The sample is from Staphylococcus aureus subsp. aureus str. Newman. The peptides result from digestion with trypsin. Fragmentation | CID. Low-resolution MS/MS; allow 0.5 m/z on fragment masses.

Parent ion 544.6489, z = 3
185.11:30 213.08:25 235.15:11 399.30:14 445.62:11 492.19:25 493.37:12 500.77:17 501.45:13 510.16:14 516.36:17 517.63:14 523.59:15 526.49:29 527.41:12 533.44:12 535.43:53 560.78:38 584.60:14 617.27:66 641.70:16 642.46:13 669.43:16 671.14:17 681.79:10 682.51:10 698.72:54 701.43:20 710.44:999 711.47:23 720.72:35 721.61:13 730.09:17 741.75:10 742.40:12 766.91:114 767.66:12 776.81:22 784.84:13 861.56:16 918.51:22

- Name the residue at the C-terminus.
  R = arginine.

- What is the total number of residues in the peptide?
  Length: 14 residues.

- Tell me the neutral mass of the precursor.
  1630.925 Da, from (m/z − 1.00728) × 3.

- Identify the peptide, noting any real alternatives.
  - VLGEITEDK[Label:13C(6)15N(2)]LEIVR[Label:13C(6)15N(4)] - 0.99

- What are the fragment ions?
  b2 (213.08) | y4 (526.49) | y4 isotope (527.41) | y9++ (560.78) | y10++ (617.27) | y12-H2O++ (701.43) | y12++ (710.44) | y13++ (766.91)

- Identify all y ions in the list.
  y4, y9, y10, y12 and y13.